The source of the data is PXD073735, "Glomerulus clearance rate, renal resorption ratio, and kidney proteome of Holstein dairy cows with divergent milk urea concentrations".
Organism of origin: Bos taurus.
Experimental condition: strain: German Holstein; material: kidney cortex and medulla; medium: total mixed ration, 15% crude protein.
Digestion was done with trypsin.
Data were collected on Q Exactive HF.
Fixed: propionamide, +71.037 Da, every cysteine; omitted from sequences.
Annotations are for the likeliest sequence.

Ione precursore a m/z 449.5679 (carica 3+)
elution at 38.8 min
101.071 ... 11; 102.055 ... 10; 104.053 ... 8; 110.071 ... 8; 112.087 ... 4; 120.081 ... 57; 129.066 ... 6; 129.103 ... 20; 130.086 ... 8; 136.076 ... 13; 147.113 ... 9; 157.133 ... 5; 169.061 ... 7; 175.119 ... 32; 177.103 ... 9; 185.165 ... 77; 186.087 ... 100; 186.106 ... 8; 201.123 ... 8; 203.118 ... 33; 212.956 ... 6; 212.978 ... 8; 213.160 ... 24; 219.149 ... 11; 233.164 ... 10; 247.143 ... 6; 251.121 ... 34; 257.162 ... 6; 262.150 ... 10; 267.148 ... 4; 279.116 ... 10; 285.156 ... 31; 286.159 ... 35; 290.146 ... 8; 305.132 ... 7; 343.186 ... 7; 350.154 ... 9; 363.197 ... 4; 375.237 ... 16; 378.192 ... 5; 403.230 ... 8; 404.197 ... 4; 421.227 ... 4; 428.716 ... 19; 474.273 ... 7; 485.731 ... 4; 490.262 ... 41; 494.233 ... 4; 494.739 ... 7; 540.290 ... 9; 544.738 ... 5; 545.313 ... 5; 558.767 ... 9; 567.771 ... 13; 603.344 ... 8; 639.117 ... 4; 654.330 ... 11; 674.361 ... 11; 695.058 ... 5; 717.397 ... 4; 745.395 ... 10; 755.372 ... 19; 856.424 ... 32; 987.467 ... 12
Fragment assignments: 104.053 [immonium M]; 110.071 [immonium H]; 112.087 [immonium R-NH3]; 120.081 [immonium F]; 175.119 [y1]; 185.165 [a2]; 213.160 [b2]; 290.146 [y2]; 378.192 [y6 2+]; 403.230 [y3]; 428.716 [y7 2+]; 494.233 [y8 2+]; 540.290 [y4]; 558.767 [y9-H2O 2+]; 567.771 [y9 2+]; 654.330 [y5]; 755.372 [y6]; 856.424 [y7]; 987.467 [y8]
Possible sequences:
1. IVFMTTNHIDR (confident)
Modifications: none
Elemental formula: C59H95N17O17S
Monoisotopic mass: 1345.6813 Da
Share of listed intensity explained: 38%
Cleavages seen: 9 of 10
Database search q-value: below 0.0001
Source protein: Mitochondrial chaperone BCS1 (BCS1L, Q5E9H5)
Location: 326-336
Probably co-isolated: KVM(+15.99)VAEALDISR (3+, m/z 449.91): 262.150 [y2]; 375.237 [y3]; 474.273 [b4]; 490.262 [y4]; 545.313 [b5]; 603.344 [y5]; 745.395 [b7]